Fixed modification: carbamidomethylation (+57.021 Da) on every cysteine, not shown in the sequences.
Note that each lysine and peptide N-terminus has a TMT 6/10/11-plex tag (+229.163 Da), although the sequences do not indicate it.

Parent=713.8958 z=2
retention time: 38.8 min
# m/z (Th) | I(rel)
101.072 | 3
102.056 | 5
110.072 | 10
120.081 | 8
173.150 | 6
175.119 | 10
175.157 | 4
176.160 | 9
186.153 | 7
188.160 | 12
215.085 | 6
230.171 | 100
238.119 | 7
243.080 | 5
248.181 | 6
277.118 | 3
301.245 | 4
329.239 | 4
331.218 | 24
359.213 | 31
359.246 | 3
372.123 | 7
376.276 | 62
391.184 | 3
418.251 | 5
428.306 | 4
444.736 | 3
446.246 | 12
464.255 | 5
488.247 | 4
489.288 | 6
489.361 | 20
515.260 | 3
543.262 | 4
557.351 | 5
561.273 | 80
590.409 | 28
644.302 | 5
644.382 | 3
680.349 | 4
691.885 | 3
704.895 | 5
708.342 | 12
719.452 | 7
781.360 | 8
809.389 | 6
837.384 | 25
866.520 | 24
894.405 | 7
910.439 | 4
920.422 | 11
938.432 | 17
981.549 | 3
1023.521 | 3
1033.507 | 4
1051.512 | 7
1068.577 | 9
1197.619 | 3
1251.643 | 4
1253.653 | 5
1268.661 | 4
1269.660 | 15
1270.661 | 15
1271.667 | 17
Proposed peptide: ESDFETIK
How sure: 99%
Other contenders: none
Modifications: only the fixed ones | Molecular formula: C58[13C]8H105N11[15N]2O21 | Share of listed intensity explained: 70% | Cleavages seen: 7 of 7 | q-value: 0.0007
Peak labels: immonium E = 102.06; immonium F = 120.08; intact tag = 230.17; internal-FE = 277.12; a1 = 331.22; b1 = 359.21; y1-17 = 359.25; y1 = 376.28; a2 = 418.25; b2 = 446.25; y2 = 489.36; b3-18 = 543.26; b3 = 561.27; y3 = 590.41; a4 = 680.35; p-18^2 = 704.90; b4 = 708.34; y4 = 719.45; a5 = 809.39; b5 = 837.38; y5 = 866.52; a6 = 910.44; b6-18 = 920.42; b6 = 938.43; y6 = 981.55; a7 = 1023.52; b7-18 = 1033.51; b7 = 1051.51; y7 = 1068.58

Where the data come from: Source organism: Mus musculus. Experimental condition: strain: C57BL/6 background; material: tibialis anterior muscle; health: mixed: healthy and Duchenne muscular dystrophy models; multiplexed genotypes: wild type, mdx, mdx52 (3 mice each); fraction: IEF fraction 25. Protease: trypsin. These are HCD spectra acquired on Q Exactive.